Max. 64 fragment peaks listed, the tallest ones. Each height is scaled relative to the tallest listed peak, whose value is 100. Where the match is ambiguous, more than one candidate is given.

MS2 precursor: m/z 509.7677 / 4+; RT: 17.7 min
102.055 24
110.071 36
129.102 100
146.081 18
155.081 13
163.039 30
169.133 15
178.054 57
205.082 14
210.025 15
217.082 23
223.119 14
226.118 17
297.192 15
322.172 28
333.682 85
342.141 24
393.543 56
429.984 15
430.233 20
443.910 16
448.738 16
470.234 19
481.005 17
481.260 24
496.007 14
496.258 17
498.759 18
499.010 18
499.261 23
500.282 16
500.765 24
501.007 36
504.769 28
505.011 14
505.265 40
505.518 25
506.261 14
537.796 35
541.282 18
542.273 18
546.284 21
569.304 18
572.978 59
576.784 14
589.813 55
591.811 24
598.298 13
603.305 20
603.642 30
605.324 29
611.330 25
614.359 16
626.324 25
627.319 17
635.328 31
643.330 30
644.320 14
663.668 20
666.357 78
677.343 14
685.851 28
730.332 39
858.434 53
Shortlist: {"DEERISKPGAVSTPVKHAD": 0.99}
Formula: C86H142N26O31 | Matched intensity: 46% | Backbone bonds with an ion: 11 of 18 | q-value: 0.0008 | Organism: Homo sapiens
Annotated peaks:
333.682 y6++
666.357 y6+
393.543 y12+++
589.813 y12++
858.434 b7+
505.265 p-H2O++++
730.332 b6+
110.071 immonium H
635.328 b12++
685.851 b13++
505.518 p-NH3++++
626.324 b12-H2O++
611.330 b17+++
102.055 immonium E
591.811 b11++
342.141 y3+
217.082 a2+
470.234 y4+
541.282 y11++
569.304 y5+
542.273 b10++
226.118 int(PGA)
677.343 b13-NH3++
205.082 y2+
155.081 int(PG)

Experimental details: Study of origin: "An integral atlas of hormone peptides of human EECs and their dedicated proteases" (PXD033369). The analysed material came from Homo sapiens. Recorded for this sample: genotype: CPE knockout. No protease digestion was performed before the peptides were measured. Instrument: Orbitrap Exploris 480.